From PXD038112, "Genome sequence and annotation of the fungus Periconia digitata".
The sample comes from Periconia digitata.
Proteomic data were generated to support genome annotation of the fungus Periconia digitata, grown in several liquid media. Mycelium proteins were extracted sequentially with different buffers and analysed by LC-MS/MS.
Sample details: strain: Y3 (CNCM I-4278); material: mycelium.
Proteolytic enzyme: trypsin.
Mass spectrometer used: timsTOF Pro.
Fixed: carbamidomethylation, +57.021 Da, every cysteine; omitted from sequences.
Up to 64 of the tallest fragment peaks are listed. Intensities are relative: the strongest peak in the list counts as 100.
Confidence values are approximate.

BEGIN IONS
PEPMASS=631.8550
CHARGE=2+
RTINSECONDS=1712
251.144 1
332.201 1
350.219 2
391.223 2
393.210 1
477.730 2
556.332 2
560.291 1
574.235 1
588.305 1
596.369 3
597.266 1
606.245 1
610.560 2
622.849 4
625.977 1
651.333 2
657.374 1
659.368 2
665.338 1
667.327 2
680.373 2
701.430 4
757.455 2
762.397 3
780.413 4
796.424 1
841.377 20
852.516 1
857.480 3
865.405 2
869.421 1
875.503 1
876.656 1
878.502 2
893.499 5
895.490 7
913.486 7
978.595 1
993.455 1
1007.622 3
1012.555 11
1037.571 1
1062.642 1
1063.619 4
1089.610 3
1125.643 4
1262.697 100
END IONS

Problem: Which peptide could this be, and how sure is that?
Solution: HLVTDTILLTH
Confidence in the match: near certain

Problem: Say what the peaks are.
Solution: y5 = 596.369; y8 = 913.486; y9 = 1012.555; y10 = 1125.643; b2 = 251.144; b3 = 350.219; b6 = 667.327; b7 = 780.413; b8 = 893.499; b3-H2O = 332.201; b7-H2O = 762.397; b10-H2O = 1089.610; precursor-H2O 2+ = 622.849; precursor = 1262.697